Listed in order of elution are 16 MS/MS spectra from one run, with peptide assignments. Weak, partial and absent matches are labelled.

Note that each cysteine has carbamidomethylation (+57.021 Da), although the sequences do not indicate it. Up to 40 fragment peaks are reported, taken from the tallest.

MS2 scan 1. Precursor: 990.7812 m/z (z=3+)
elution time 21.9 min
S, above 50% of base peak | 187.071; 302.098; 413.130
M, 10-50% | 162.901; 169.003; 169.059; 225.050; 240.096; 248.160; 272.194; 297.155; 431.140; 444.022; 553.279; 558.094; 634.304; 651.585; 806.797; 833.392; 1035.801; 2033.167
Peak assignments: 248.160: y2+, 634.304: y5+, 833.392: y7+, 187.071: b2+, 431.140: b4+, 169.059: b2-H2O+, 413.130: b4-H2O+, 297.155: int(PAQ), 302.098: int(GED)
Top candidate: (ac)-SGEDAPAQQQNAEEQKQQQQAQEETK
Match confidence: tentative, 60%

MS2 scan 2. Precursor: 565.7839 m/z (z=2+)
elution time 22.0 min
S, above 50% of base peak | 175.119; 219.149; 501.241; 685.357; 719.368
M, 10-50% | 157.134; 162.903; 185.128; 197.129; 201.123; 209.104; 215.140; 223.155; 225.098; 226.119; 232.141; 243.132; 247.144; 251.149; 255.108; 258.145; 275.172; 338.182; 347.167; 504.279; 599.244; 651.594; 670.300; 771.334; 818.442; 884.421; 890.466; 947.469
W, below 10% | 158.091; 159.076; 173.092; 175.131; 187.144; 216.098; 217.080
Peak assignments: 175.119: y1+, 232.141: y2+, 347.167: y3+, 599.244: y5+, 771.334: y7+, 884.421: y8+, 247.144: b2+, 158.091: y1-NH3+, 219.149: a2+
Top candidate: FVITAHDDGR
Match confidence: confident, 99%

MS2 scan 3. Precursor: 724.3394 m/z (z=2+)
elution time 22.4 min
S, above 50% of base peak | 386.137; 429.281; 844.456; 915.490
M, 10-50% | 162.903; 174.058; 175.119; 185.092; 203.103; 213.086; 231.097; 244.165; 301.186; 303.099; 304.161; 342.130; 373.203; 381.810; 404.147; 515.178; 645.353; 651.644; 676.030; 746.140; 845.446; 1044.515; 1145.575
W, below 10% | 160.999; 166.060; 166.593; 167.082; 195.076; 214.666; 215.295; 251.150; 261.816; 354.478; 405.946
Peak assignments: 244.165: y2+, 301.186: y3+, 429.281: y4+, 645.353: y6+, 844.456: y8+, 915.490: y9+, 1145.575: y11+, 174.058: b1+, 303.099: b2+, 404.147: b3+, 386.137: b3-H2O+, 515.178: b4-H2O+, 203.103: int(ET-CO), 213.086: int(ET-H2O), 231.097: int(ET)
Top candidate: (ac)-METEAAQTDKGPK
Match confidence: confident, 99%

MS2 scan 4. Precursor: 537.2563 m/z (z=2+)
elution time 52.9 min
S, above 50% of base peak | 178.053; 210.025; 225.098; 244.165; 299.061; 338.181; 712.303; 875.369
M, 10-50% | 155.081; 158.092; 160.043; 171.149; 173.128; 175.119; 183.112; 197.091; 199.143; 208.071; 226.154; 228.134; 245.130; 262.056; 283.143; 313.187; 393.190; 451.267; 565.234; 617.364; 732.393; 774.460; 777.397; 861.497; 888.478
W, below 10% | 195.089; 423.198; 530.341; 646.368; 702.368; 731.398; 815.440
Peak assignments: 175.119: y1+, 393.190: y3+, 565.234: y5+, 712.303: y6+, 875.369: y7+, 199.143: b2+, 158.092: y1-NH3+, 171.149: a2+
Top candidate: VVYFGDSMR
Match confidence: confident, 99%

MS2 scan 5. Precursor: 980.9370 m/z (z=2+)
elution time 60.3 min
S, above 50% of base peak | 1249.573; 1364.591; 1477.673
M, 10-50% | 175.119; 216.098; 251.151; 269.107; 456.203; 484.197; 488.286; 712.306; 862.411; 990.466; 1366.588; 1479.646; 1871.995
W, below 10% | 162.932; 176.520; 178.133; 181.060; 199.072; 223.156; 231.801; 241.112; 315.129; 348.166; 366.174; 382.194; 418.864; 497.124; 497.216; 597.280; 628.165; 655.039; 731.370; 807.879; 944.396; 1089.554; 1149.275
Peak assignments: 175.119: y1+, 488.286: y4+, 731.370: y6+, 862.411: y7+, 990.466: y8+, 1089.554: y9+, 1249.573: y10+, 1364.591: y11+, 1477.673: y12+, 807.879: y13++, 216.098: b2+, 484.197: b4+, 597.280: b5+, 712.306: b6+, 199.072: b2-NH3+, 456.203: a4+, 223.156: int(HL-CO), 241.112: int(MH-CO), 251.151: int(HL), 269.107: int(MH), 315.129: int(NEA), 366.174: int(HLD), 382.194: int(MHL), 497.216: int(MHLD)
Top candidate: SQMHLDCVQMNEALER
Match confidence: confident, 99%

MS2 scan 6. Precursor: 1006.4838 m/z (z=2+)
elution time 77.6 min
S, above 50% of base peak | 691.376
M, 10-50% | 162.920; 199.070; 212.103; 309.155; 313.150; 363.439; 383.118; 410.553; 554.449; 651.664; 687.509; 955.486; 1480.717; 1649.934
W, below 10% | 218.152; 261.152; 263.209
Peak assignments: 218.152: y2+, 691.376: y7+, 955.486: y9+, 1480.717: y15+, 199.070: b2-H2O+, 212.103: int(PN), 313.150: int(PNT)
Top candidate: ESDSLPNTGGVYTPGATFAK
Match confidence: tentative, 60%

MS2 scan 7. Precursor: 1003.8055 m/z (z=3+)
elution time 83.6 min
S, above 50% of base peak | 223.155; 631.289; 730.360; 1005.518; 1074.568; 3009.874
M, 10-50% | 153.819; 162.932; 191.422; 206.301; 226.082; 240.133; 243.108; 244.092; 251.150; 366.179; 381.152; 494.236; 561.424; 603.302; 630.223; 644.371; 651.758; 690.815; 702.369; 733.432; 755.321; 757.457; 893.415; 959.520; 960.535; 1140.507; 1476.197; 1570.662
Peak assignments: 644.371: y6+, 757.457: y7+, 959.520: y9+, 1074.568: y10+, 1140.507: y21++, 251.150: b2+, 366.179: b3+, 494.236: b5+, 631.289: b6+, 730.360: b7+, 893.415: b8+, 223.155: a2+, 603.302: a6+, 702.369: a7+, 226.082: int(EN-H2O), 243.108: int(NQ), 244.092: int(EN), 381.152: int(DGAH)
Top candidate: HIDGAHVYENENEVGDGVDAMINQGVVK
Match confidence: fairly confident, 90%

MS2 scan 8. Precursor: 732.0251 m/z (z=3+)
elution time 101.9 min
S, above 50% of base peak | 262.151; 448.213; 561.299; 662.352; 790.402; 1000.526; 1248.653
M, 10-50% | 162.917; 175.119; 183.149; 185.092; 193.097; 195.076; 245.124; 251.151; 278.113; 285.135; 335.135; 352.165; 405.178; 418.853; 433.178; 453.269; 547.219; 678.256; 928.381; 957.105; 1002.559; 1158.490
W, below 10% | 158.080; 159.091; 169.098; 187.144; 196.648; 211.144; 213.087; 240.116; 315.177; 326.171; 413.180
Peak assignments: 175.119: y1+, 262.151: y2+, 448.213: y4+, 561.299: y5+, 662.352: y6+, 790.402: y7+, 1000.526: y9+, 1248.653: y11+, 245.124: y2-NH3+, 213.087: b2-H2O+, 433.178: b4-H2O+, 547.219: b5-H2O+, 678.256: b6-H2O+, 928.381: b8-H2O+, 183.149: int(PL-CO), 211.144: int(PL), 251.151: int(IH), 278.113: int(YN), 285.135: int(HF), 335.135: int(GYN)
Top candidate: ETGYNMIHFTPLQTLGESR
Match confidence: fairly confident, 90%

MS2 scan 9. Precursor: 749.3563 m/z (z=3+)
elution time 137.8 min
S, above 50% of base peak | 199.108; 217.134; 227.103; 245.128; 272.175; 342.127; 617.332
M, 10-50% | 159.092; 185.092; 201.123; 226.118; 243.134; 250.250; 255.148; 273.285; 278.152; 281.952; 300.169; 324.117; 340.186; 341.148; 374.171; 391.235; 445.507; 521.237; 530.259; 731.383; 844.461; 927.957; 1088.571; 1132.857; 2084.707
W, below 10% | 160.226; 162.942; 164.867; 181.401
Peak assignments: 278.152: y2+, 391.235: y3+, 617.332: y5+, 731.383: y6+, 844.461: y7+, 1088.571: y9+, 300.169: b2+, 272.175: a2+, 324.117: int(PED-H2O), 340.186: int(PEL), 342.127: int(PED), 374.171: int(ELM), 159.092: W immonium
Top candidate: WIEECVPEDPFLNPELMK
Match confidence: fairly confident, 90%

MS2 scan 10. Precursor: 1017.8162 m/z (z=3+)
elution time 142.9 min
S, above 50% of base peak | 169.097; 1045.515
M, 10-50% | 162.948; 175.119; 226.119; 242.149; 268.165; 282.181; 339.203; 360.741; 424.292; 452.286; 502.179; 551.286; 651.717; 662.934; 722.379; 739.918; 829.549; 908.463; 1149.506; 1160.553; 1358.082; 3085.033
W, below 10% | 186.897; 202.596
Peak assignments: 175.119: y1+, 722.379: y6+, 908.463: y7+, 1045.515: y8+, 1160.553: y9+, 268.165: b3+, 339.203: b4+, 452.286: b5+, 424.292: a5+, 169.097: int(AP), 242.149: int(ALG), 282.181: int(PAL)
Top candidate: VAPALGLYGSNMMEQTEVDHWLEFSAR
Match confidence: fairly confident, 90%

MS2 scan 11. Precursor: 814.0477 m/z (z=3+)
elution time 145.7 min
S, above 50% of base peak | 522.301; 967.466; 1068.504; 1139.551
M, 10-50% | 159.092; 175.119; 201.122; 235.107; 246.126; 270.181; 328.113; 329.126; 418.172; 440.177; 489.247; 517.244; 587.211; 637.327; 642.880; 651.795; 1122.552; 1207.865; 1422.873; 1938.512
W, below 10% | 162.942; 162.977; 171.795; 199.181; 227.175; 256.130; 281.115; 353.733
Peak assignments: 175.119: y1+, 522.301: y4+, 637.327: y5+, 967.466: y8+, 1068.504: y9+, 1139.551: y10+, 517.244: b5+, 329.126: b3-H2O+, 489.247: a5+, 235.107: int(SF), 270.181: int(LGV), 328.113: int(PDD), 418.172: int(SCLG), 587.211: int(PDDGMA), 159.092: W immonium
Top candidate: VSCLGVPDDGMAVATGSWDSFLR
Match confidence: fairly confident, 90%

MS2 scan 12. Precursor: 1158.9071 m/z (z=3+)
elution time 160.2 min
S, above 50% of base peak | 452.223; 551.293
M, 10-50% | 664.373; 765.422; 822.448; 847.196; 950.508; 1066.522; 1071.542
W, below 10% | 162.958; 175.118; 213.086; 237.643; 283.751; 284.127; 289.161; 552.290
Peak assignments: 175.118: y1+, 289.161: y2+, 452.223: y3+, 551.293: y4+, 664.373: y5+, 765.422: y6+, 822.448: y7+, 950.508: y8+, 1071.542: b10+
Top candidate: KPPTFNDASLIATELLDSGYEFDQGTIVYNR
Match confidence: fairly confident, 90%

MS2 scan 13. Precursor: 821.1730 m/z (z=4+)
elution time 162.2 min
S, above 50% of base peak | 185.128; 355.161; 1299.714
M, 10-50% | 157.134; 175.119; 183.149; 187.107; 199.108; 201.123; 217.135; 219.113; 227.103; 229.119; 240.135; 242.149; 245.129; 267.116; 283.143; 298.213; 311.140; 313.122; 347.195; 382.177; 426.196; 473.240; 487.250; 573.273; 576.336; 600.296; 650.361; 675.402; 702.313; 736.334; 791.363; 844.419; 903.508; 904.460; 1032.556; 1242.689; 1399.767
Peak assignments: 347.195: y3+, 576.336: y5+, 675.402: y6+, 903.508: y8+, 1032.556: y9+, 1242.689: y11+, 1299.714: y12+, 650.361: y12++, 185.128: b2+, 298.213: b3+, 157.134: a2+, 242.149: int(LAG), 355.161: int(PEQ), 382.177: int(AFY), 426.196: int(PEQA), 736.334: int(PEQAFY)
Top candidate: AILAGEYDALPEQAFYMVGPIEEVVTKAEK
Match confidence: fairly confident, 90%

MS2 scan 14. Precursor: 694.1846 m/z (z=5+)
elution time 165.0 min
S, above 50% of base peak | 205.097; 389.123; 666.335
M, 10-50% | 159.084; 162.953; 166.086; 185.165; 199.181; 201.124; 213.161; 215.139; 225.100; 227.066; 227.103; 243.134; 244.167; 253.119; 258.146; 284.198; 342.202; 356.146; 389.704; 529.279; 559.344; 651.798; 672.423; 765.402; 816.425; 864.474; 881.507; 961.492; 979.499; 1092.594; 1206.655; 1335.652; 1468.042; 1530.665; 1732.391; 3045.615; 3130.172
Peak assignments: 529.279: y5+, 666.335: y6+, 765.402: y7+, 864.474: y8+, 979.499: y9+, 1092.594: y10+, 205.097: b2+, 961.492: y9-H2O+, 258.146: int(SLG), 284.198: int(LGI), 342.202: int(LID), 356.146: int(PEE)
Top candidate: FGTPEELKELIDVAHSLGIIVLLDVVHSHASK
Match confidence: tentative, 60%

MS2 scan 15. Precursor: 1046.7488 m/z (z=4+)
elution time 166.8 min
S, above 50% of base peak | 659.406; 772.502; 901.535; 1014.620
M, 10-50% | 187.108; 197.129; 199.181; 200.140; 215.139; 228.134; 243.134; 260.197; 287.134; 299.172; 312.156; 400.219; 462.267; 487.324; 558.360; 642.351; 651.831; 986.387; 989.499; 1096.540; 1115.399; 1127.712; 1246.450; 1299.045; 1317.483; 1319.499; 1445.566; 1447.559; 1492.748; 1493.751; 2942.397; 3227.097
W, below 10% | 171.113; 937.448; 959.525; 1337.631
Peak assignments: 260.197: y2+, 487.324: y4+, 558.360: y5+, 659.406: y6+, 772.502: y7+, 901.535: y8+, 1014.620: y9+, 1127.712: y10+, 986.387: b8+, 1115.399: b9+, 1246.450: b10+, 1317.483: b11+, 1445.566: b12+, 187.108: a2+, 197.129: int(IT-H2O), 200.140: int(NI-CO), 215.139: int(IT), 228.134: int(NI), 243.134: int(EL), 287.134: int(TAN), 299.172: int(ANI), 400.219: int(ITAN)
Top candidate: DVLCMDHDEMAQAFEQW(ox)NKTELDSFLIEITANILK
Match confidence: fairly confident, 85%

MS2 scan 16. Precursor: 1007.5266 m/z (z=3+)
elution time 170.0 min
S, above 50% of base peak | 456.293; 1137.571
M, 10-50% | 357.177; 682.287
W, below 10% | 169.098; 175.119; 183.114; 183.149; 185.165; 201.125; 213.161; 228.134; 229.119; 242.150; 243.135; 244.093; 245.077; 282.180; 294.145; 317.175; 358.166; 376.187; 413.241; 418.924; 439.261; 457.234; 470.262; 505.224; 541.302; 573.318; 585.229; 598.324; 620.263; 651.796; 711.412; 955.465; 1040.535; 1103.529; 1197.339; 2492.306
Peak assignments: 175.119: y1+, 456.293: y4+, 1137.571: y10+, 244.093: b2+, 357.177: b3+, 470.262: b4+, 541.302: b5+, 598.324: b6+, 711.412: b7+, 955.465: b9+, 439.261: y4-NH3+, 169.098: int(PA), 185.165: int(VI-CO), 201.125: int(DL-CO), 213.161: int(VI), 229.119: int(DL), 242.150: int(LAG), 245.077: int(DE), 282.180: int(PAI), 376.187: int(FLD), 413.241: int(DLLA), 585.229: int(PGEWD), 682.287: int(PPGEWD)
Top candidate: QDLLAGIDEFLDEVIVLPPGEWDPAIR
Match confidence: leaning, 65%
Competing matches: QDLIAGIDEFLDEVIVLPPGEWDPAIR, doubtful, 25%

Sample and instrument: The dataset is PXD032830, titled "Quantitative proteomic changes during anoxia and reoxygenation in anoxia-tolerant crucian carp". The protein sample was treated with trypsin for digestion. Measurements were performed with Q Exactive as the instrument.